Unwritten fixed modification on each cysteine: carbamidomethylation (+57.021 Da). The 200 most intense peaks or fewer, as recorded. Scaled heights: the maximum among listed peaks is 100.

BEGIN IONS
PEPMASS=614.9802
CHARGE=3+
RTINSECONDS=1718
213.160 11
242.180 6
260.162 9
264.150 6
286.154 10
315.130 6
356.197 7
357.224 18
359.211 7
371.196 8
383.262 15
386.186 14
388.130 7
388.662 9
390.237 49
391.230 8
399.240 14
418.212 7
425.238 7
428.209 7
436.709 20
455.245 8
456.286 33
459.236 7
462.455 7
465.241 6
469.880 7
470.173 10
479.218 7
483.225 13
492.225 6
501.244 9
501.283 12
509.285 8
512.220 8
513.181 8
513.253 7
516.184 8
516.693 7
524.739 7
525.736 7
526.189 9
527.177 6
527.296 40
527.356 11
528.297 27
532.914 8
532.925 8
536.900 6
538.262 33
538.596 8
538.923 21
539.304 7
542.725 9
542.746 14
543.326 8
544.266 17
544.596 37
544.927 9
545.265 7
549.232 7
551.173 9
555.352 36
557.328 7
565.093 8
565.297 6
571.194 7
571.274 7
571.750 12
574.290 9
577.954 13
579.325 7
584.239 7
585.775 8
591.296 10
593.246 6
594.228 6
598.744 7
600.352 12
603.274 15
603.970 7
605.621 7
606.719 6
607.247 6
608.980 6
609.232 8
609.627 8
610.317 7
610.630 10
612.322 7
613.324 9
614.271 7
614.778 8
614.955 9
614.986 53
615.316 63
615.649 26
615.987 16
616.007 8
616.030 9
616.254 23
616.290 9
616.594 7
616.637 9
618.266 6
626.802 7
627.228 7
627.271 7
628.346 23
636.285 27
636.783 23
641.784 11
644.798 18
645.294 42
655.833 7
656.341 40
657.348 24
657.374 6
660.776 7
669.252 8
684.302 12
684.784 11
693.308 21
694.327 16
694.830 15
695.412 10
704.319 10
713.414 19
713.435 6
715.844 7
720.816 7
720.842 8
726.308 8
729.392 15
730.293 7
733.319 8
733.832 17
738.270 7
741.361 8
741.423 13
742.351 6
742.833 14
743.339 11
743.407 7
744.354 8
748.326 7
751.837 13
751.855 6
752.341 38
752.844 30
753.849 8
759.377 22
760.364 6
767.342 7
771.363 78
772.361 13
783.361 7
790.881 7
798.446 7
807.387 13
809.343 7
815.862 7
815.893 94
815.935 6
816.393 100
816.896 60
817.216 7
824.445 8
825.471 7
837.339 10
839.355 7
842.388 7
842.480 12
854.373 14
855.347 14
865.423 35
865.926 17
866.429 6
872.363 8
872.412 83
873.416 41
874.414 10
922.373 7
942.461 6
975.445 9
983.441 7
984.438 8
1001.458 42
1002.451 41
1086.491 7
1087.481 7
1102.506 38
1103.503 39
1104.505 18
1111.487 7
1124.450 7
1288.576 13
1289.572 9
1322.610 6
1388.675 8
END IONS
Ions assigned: y4 (390.237), y5 +H (527.296), y5^2 (264.150), y6 +Q[+0.9840] (656.341), y7 +D (771.363), y7^2 (386.186), y8 +T (872.412), y8^2 (436.709), y12^2 (694.327), y13^2 +D (751.837), y14^2 +K (815.893), y14^3 (544.266), y15^2 +V (865.423), b2 +IV (213.160), b4 +KD (456.286), y5-H2O (509.285), y13-H2O^2 (742.833), y14-NH3^2 (807.387), b14-NH3^2 (790.881), p-H2O^3 (608.980), y5 isotope (528.297), y6 isotope (657.348), y12^2 isotope (694.830), y13-H2O^2 isotope (743.339), y7 isotope (772.361), y14^2 isotope (816.393), y14^2 2nd isotope (816.896), y15^2 isotope (865.926), y15^2 2nd isotope (866.429), y8 isotope (873.416), y8 2nd isotope (874.414)
Candidate: IVKDIWTDTDQ[+0.9840]HGSVK - near certain
Theoretical neutral mass: 1841.9159 Da | Precursor error: +1.5 ppm | Explained intensity: 32% | Bond coverage: 9 of 15 | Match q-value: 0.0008 | Precursor neutral mass: 1841.919 Da | Order taken from the database: I5-D8, G13-K16

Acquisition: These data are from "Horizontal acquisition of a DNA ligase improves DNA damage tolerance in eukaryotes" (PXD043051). The sample was taken from Adineta vaga. Sample details: material: whole animal soluble protein extract. Proteolysis was carried out with trypsin. The measurements were made on timsTOF Pro.